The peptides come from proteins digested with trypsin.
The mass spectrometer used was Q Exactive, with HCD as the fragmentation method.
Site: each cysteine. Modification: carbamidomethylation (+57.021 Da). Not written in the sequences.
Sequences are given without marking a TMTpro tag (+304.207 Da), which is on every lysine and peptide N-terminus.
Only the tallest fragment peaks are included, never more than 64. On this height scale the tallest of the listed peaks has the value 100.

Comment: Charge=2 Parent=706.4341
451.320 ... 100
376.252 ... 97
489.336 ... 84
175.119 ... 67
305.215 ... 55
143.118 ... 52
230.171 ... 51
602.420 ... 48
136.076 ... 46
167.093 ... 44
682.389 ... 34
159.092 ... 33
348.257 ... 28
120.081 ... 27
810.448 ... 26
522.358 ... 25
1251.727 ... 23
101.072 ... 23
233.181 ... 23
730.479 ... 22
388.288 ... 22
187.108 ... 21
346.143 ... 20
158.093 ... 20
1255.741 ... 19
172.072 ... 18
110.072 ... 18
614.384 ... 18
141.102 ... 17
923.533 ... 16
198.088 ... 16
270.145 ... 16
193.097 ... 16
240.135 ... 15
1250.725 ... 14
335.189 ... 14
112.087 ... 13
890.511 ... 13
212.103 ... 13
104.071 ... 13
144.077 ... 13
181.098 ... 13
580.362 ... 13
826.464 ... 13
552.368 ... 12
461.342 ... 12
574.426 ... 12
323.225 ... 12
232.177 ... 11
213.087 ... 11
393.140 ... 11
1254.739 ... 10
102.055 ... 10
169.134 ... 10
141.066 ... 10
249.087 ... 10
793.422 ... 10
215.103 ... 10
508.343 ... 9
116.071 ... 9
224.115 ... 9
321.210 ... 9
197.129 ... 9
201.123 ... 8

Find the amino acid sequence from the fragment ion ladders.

With m/z 706.4341 and charge 2+, the precursor has a neutral mass of 1410.854 Da.

The y ladder begins at 19.018 (water plus a proton) and is read from the C-terminus:
y1 451.320: +432.302 = K(+304.21)
y2 522.358: +71.038 = A
y3 682.389: +160.031 = C(+57.02)
y4 810.448: +128.059 = Q
y5 923.533: +113.085 = L/I
Gap between the last y ion and the whole peptide (MH+): 488.33 = possibly A + L/I, after taking off the terminal +304.21

We read the b series from the N-terminus, starting from a proton (1.007):
b1 376.252: +375.245 = A with the terminal +304.21
b2 489.336: +113.084 = L/I
b3 602.420: +113.084 = L/I
b4 730.479: +128.059 = Q
b5 890.511: +160.032 = C(+57.02)
Delta (MH+ - H2O - last b): 503.34 = possibly A + K(+304.21)

The peptide ALIQCAK is the match, with a theoretical mass of 1410.851 Da. The steps do not tell L from I, so the letters chosen there are not shown by the ladders.

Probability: 99%
Peak labels: 451.320: y(1) | 376.252: b(1) | 489.336: b(2) | 305.215: tag ion | 602.420: b(3) | 682.389: y(3) | 348.257: a(1) | 810.448: y(4) | 522.358: y(2) | 101.072: Q immonium | 730.479: b(4) | 923.533: y(5) | 890.511: b(5) | 461.342: a(2) | 574.426: a(3) | 793.422: y(4)-NH3